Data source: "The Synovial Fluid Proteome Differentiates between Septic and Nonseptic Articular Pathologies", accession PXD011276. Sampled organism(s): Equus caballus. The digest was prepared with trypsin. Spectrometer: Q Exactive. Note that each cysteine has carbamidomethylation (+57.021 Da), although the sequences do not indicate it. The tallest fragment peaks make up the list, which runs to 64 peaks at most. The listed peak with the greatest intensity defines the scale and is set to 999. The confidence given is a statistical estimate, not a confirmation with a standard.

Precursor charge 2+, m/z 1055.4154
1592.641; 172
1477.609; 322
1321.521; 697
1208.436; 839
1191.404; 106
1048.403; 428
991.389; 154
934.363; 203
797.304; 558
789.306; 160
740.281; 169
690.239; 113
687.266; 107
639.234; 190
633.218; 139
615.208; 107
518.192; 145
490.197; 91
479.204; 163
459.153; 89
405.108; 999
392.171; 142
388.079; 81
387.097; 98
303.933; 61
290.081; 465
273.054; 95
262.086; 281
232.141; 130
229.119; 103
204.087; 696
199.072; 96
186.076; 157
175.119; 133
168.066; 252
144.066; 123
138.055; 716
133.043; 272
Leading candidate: CEDLDGVICGGHGTCSCGR
Estimated probability: 99%
Molecular formula: C79H128N28O32S4; Precursor error: +1.4 ppm; Cleavages seen: 17 of 18; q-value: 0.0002; Protein match: Integrin beta-like protein 1 (ITGBL1, A0A9L0SZM1); Stretches of unproven order: C1-E2
Peak labels: 133.043 = a1 | 175.119 = y1 | 229.119 = internal DL | 232.141 = y2 | 262.086 = a2 | 290.081 = b2 | 387.097 = b3-H2O | 392.171 = y3 | 405.108 = b3 | 479.204 = y4 | 490.197 = a4 | 518.192 = b4 | 615.208 = b5-H2O | 633.218 = b5 | 639.234 = y5 | 690.239 = b6 | 740.281 = y6 | 789.306 = b7 | 797.304 = y7 | 934.363 = y8 | 991.389 = y9 | 1048.403 = y10 | 1191.404 = y11-NH3 | 1208.436 = y11 | 1321.521 = y12 | 1477.609 = y14 | 1592.641 = y15